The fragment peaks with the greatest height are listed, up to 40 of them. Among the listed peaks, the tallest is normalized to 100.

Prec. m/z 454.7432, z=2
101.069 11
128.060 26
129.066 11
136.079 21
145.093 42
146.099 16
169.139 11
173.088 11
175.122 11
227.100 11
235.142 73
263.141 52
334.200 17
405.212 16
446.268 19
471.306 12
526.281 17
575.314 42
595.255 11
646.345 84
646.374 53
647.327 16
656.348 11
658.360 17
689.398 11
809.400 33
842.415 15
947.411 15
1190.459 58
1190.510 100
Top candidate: VYAETAVR, confident
Modified residues: none | Elemental formula: C40H65N11O13 | Calculated monoisotopic mass: 907.4763 Da | Matched intensity: 39% | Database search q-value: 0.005 | Species: Opisthorchis viverrini | Measured neutral mass: 907.472 Da | Order not fixed by the main ion series: T5-V7
Peaks accounted for: y1 = 175.122 | a2 = 235.142 | b2 = 263.141 | y7 2+ = 405.212 | y4 = 446.268 | y5 = 575.314 | y6 = 646.345 | y7 = 809.400

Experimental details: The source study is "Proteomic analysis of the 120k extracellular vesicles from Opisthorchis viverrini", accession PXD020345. Sample species: Opisthorchis viverrini. Cleavage enzyme: trypsin. Which instrument? TripleTOF 6600.